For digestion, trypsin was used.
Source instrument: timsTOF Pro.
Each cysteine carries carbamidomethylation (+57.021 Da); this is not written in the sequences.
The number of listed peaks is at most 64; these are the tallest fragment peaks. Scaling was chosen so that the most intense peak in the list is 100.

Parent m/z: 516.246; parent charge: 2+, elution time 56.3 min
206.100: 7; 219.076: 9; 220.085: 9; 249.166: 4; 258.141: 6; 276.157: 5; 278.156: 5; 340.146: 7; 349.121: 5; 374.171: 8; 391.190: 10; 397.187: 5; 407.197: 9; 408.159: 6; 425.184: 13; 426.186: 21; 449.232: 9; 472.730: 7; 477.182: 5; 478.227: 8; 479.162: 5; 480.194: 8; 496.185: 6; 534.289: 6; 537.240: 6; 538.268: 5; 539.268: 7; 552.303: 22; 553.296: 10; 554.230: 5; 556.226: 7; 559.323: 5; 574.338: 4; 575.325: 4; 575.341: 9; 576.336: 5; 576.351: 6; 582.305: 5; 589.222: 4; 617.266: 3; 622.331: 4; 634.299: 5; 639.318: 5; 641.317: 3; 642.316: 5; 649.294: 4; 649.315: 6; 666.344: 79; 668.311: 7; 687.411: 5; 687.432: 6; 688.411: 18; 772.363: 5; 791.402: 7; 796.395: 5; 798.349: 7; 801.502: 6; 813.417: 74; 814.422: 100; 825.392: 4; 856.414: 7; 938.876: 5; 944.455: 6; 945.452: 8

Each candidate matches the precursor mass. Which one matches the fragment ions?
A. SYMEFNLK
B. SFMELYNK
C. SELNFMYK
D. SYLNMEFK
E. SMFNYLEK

E fits best.

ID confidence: 0.99
Explained peaks: 219.076 = b2, 258.141 = y2-18, 276.157 = y2, 425.184 = int. FNY, 472.730 = y7^2, 480.194 = b4, 534.289 = y4-18, 538.268 = int. FNYL, 552.303 = y4, 556.226 = int. MFNY, 649.315 = y5-17, 666.344 = y5, 796.395 = y6-17, 813.417 = y6, 944.455 = y7